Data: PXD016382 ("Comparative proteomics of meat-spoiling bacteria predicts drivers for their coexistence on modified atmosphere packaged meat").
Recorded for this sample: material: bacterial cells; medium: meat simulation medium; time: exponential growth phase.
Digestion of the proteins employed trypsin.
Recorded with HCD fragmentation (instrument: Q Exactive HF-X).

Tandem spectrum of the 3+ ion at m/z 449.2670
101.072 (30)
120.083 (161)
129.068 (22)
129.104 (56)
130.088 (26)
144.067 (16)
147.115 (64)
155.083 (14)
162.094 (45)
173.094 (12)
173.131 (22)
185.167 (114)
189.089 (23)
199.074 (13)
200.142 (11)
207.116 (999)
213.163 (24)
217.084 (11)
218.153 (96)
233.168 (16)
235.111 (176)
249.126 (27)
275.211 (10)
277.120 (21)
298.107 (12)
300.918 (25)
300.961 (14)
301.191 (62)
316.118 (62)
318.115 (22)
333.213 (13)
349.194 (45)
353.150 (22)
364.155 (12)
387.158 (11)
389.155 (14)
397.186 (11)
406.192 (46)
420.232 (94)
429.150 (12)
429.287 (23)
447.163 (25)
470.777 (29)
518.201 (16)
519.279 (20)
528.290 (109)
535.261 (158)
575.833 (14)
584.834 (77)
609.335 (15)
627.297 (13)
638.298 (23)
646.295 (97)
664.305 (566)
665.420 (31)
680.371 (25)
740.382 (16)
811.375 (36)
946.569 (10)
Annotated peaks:
y1 +K: 147.115
y2 +K: 275.211
y9: 946.569
b2 +GA: 129.068
y1-NH3: 130.088
a2: 101.072
Top hit: GAATVTTVALADKK [90%]
Precursor error: +13.3 ppm
Explained intensity: 4%
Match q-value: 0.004